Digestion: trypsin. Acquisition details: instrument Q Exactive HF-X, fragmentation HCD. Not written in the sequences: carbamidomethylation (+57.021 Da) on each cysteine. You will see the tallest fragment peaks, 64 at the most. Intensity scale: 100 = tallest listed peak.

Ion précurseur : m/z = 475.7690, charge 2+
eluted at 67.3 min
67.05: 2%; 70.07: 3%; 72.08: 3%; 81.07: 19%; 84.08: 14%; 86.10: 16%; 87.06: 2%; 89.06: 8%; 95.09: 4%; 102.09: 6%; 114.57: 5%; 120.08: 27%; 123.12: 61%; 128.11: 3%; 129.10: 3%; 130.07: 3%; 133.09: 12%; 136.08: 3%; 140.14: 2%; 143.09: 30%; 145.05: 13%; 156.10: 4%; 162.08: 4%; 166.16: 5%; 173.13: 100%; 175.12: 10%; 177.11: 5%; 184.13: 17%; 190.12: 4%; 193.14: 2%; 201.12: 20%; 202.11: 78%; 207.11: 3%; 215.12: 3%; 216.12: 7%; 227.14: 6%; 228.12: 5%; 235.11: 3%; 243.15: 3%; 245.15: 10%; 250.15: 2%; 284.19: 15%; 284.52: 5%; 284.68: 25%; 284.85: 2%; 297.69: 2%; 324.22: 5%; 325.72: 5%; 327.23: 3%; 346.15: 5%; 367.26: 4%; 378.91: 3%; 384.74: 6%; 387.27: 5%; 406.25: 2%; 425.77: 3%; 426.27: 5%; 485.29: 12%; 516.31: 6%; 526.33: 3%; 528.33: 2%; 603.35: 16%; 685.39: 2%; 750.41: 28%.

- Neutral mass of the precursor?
  949.523 Da = 2 × (m/z − 1.00728).

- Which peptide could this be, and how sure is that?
  SIFSELVR (confidence 0.99)

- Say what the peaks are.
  [(72.08, "imm. V"), (86.10, "imm. L/I"), (120.08, "imm. F"), (173.13, "a2"), (175.12, "y1"), (201.12, "b2"), (387.27, "y3"), (516.31, "y4"), (603.35, "y5"), (750.41, "y6")]

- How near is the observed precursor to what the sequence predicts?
  Calc. m/z 475.7689, error +0.2 ppm.

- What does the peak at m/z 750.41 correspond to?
  The ion y6 accounts for m/z 750.41: the last 6 residues (FSELVR), charge 1+.

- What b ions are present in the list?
  b2.